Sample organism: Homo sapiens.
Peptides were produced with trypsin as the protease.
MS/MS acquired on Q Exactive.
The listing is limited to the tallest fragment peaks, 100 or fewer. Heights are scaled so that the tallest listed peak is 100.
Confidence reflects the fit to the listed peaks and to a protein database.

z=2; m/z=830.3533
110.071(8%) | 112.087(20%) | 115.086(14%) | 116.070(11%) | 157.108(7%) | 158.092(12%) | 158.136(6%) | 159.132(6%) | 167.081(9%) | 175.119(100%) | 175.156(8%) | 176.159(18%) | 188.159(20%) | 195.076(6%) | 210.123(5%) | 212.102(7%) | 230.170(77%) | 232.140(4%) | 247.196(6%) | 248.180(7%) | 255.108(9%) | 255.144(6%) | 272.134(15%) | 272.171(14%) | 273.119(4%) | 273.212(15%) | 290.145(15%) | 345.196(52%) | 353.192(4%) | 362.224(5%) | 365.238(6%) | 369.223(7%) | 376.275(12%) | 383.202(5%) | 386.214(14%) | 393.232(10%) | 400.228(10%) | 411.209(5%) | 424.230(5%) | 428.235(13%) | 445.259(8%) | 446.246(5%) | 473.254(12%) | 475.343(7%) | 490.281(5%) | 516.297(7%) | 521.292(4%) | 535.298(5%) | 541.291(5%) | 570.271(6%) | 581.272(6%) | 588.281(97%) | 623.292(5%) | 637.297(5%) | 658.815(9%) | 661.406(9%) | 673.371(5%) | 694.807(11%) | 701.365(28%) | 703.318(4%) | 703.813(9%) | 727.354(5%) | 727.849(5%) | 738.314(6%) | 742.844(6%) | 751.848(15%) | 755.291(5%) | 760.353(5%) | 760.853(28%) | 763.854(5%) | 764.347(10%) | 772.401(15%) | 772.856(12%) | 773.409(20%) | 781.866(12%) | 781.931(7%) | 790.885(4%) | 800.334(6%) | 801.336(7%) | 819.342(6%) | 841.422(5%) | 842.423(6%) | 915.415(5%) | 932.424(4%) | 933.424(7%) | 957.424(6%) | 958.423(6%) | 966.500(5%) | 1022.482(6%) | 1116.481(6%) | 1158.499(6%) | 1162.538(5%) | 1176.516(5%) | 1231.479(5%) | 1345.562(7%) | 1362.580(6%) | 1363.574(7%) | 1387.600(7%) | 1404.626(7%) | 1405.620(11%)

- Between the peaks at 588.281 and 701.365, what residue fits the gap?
  The step is 113.084; leucine or isoleucine (L/I) has residue mass 113.084 and matches it.

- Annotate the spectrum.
  175.119 = y1 +R; 290.145 = y2 +D; 446.246 = y3 +R; 345.196 = b1 +(tmt)-D; 473.254 = b2 +Q; 588.281 = b3 +D; 701.365 = b4 +L; 772.401 = b5 +A; 157.108 = y1-H2O; 158.092 = y1-NH3; 272.134 = y2-H2O; 273.119 = y2-NH3; 428.235 = y3-H2O; 570.271 = b3-H2O; 841.422 = b6-H3PO4; 1116.481 = b8-H3PO4; 1387.600 = b10-H3PO4; 445.259 = a2; 673.371 = a4; 112.087 = R-NH3 immonium; 230.170 = tag ion

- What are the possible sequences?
  (tmt)-DQDLAS(ph)C(cam)DRDR (confidence 99%)

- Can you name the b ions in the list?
  b1, b2, b3, b4 and b5.